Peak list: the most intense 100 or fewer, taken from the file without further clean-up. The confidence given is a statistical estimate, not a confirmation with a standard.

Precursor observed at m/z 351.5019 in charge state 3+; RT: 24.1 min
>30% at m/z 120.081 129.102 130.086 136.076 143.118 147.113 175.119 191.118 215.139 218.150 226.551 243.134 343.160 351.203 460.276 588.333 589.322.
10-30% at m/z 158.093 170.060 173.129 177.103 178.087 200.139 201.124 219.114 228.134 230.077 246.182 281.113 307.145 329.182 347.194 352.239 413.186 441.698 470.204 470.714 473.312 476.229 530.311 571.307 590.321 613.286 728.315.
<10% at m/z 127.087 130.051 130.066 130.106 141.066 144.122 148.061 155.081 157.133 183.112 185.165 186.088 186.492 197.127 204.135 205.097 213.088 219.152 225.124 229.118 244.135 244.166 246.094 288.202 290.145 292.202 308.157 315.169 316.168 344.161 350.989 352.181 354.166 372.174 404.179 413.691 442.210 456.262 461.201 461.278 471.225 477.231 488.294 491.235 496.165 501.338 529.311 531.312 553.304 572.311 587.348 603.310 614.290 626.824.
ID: IGGPDHWDR
Conf.: 99%
PTMs: none | Elemental formula: C46H65N15O14 | Theoretical neutral mass: 1051.4835 Da | Error: +0.3 ppm | Matched intensity: 17% | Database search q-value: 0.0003 | Organism: Fervidobacterium changbaicum | Peptide ends: one end was not made by the enzyme
Ion assignments: y1 = 175.119, y2 = 290.145, y3 = 476.229, y4 = 613.286, y4^2 = 307.145, y5 = 728.315, y6^2 = 413.186, y7^2 = 441.698, y8^2 = 470.204, b3 = 228.134, y1-17 = 158.093, y6-18^2 = 404.179, y8-18^2 = 461.201, a2 = 143.118, a3 = 200.139, a2 13C = 144.122, y6^2 13C = 413.691, y3 13C = 477.231, y4 13C = 614.290

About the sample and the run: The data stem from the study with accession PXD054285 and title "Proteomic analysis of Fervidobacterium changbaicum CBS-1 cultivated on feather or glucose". Material from Fervidobacterium changbaicum was analysed. Sample conditions: strain: CBS-1; genome: CP026721. The sample was digested using trypsin. The mass spectrometer used for acquisition was Orbitrap Exploris 480.